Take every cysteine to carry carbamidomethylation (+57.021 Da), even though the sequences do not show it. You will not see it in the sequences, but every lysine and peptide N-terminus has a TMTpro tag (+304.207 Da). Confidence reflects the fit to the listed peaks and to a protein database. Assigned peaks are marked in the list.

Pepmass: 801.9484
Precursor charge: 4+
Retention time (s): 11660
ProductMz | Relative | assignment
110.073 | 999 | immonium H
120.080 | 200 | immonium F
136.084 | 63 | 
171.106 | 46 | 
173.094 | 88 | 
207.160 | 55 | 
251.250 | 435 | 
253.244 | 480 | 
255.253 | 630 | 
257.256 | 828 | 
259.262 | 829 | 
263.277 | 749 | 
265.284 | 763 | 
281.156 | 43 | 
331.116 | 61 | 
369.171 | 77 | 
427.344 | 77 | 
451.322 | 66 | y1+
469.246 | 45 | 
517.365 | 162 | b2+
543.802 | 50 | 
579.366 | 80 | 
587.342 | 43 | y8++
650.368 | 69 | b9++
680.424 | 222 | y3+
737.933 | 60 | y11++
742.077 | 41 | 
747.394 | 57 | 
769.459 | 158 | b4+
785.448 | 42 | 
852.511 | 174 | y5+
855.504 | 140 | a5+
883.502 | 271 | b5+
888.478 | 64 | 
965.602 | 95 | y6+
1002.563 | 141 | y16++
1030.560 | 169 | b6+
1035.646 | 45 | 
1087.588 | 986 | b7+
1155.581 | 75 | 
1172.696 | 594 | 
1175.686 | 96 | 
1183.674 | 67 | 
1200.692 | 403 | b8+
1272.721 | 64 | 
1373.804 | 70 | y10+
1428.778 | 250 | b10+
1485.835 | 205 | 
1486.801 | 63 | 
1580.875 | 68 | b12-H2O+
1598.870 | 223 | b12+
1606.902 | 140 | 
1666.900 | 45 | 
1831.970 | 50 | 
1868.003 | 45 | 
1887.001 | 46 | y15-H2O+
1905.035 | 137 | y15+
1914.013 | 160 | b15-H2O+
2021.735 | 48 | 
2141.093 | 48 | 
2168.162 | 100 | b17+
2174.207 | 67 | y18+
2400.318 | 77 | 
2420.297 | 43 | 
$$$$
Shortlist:
* VIHDNFGIVEGLMTTVHAITATQK via the M+1 peak - 90%
Monoisotopic mass: 3202.7669 Da; Matched intensity: 43%; Order not fixed by the main ion series: V1-I2, H3-D4, G11-L12, T15-V16, T20-A21, T22-Q23

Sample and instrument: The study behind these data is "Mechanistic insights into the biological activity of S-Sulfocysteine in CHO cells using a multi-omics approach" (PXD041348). organism=Cricetulus griseus. Conditions of this sample: run type: fraction series; strain: CHO-K1 GS; material: cells; extract: tryptic peptides, high pH reversed-phase fraction; fraction: fraction 4. The digestion used trypsin. The data come from timsTOF Pro.